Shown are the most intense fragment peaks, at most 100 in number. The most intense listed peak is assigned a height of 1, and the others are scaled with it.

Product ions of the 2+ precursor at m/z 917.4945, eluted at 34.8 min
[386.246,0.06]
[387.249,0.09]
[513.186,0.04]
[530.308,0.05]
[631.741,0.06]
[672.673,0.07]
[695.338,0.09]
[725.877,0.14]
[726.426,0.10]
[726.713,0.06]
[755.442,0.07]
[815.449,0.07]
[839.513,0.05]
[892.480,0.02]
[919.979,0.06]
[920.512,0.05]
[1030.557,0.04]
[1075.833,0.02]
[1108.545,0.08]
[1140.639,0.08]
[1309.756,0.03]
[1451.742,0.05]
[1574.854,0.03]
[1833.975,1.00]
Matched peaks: y_5 = 530.308 | b_7 = 695.338 | y_7 = 726.426 | y_8 = 839.513 | b_11 = 1108.545 | y_13 = 1309.756 | precursor = 1833.975
Leading candidate: AMQGHAVSNVIPVIGANR
Confidence in the match: fairly high, 90%
Elemental formula: C78H132N26O23S | Monoisotopic mass: 1832.9679 Da | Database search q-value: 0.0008 | Residues whose order the peaks leave open: A1-H5, A6-V7, S8-V10, P12-V13, I14-R18

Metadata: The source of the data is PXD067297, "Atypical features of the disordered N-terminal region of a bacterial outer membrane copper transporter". The biological source of the sample is Caulobacter vibrioides NA1000. Enzyme: trypsin. Instrument for these spectra: timsTOF Pro.